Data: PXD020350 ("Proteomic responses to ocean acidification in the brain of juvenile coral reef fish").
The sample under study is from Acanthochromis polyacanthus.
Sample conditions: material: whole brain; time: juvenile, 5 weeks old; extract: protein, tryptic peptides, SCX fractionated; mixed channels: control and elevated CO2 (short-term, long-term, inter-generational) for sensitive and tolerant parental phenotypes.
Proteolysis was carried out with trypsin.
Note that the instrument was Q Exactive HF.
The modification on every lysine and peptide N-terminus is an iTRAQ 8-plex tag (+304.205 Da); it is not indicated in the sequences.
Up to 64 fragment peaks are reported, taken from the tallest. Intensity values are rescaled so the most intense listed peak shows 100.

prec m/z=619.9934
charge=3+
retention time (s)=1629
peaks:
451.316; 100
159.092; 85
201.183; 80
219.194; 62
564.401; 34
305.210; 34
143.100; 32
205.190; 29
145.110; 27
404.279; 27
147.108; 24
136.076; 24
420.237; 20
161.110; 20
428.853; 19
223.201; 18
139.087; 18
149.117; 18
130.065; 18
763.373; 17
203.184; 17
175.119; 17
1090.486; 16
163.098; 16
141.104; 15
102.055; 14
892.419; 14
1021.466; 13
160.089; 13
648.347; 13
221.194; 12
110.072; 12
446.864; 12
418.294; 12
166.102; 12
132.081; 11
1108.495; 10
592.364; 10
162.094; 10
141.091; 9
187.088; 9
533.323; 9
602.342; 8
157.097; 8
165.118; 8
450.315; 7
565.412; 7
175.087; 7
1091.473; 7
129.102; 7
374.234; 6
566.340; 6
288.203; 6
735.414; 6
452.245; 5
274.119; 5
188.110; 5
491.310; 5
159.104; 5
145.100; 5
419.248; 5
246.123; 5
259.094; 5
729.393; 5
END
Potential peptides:
1. DLDDEESWIK [high]
PTMs: only the fixed ones
Formula: C68[13C]14H128N18[15N]2O28
Calculated monoisotopic mass: 1856.9617 Da
Error: -1.8 ppm
Explained intensity: 34%
Bond coverage: 9 of 9
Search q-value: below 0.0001
Protein's organism: Acanthochromis polyacanthus
Order not shown by the fragments: none
Assigned peaks: 102.055 is immonium E, 159.092 is immonium W, 305.210 is tag ion, 420.237 is b1, 451.316 is y1, 533.323 is b2, 564.401 is y2, 648.347 is b3, 763.373 is b4, 892.419 is b5, 1021.466 is b6, 1090.486 is b7-H2O, 1108.495 is b7